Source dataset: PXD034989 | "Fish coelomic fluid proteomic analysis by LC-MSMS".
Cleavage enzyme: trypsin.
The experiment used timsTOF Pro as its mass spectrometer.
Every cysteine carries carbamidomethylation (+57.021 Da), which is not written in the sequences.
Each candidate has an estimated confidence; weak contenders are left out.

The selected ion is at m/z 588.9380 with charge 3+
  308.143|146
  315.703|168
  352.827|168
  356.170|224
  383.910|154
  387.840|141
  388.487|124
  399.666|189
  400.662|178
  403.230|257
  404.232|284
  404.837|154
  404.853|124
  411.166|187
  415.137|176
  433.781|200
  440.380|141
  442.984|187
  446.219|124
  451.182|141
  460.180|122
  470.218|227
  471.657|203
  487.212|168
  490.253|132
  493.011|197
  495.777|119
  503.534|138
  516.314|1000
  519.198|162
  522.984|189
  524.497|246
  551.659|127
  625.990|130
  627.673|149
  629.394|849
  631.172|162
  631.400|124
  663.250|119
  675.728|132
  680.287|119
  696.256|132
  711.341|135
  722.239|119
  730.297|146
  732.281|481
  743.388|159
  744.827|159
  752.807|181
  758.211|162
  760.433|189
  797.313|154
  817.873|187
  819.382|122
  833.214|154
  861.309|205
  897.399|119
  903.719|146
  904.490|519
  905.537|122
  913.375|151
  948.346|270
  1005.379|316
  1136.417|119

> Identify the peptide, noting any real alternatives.
AHFNM[+15.9949]DESGMLLLDR [near certain]

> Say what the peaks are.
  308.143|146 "n/a"
  315.703|168 "n/a"
  352.827|168 "n/a"
  356.170|224 "b3"
  383.910|154 "n/a"
  387.840|141 "n/a"
  388.487|124 "n/a"
  399.666|189 "n/a"
  400.662|178 "n/a"
  403.230|257 "y3"
  404.232|284 "n/a"
  404.837|154 "n/a"
  404.853|124 "n/a"
  411.166|187 "n/a"
  415.137|176 "n/a"
  433.781|200 "n/a"
  440.380|141 "n/a"
  442.984|187 "n/a"
  446.219|124 "n/a"
  451.182|141 "n/a"
  460.180|122 "n/a"
  470.218|227 "b4"
  471.657|203 "n/a"
  487.212|168 "n/a"
  490.253|132 "n/a"
  493.011|197 "n/a"
  495.777|119 "n/a"
  503.534|138 "n/a"
  516.314|1000 "y4"
  519.198|162 "n/a"
  522.984|189 "n/a"
  524.497|246 "n/a"
  551.659|127 "n/a"
  625.990|130 "n/a"
  627.673|149 "n/a"
  629.394|849 "y5"
  631.172|162 "n/a"
  631.400|124 "n/a"
  663.250|119 "n/a"
  675.728|132 "n/a"
  680.287|119 "n/a"
  696.256|132 "n/a"
  711.341|135 "n/a"
  722.239|119 "n/a"
  730.297|146 "n/a"
  732.281|481 "b6"
  743.388|159 "n/a"
  744.827|159 "n/a"
  752.807|181 "n/a"
  758.211|162 "n/a"
  760.433|189 "y6"
  797.313|154 "n/a"
  817.873|187 "n/a"
  819.382|122 "n/a"
  833.214|154 "n/a"
  861.309|205 "b7"
  897.399|119 "n/a"
  903.719|146 "n/a"
  904.490|519 "y8"
  905.537|122 "n/a"
  913.375|151 "n/a"
  948.346|270 "b8"
  1005.379|316 "b9"
  1136.417|119 "b10"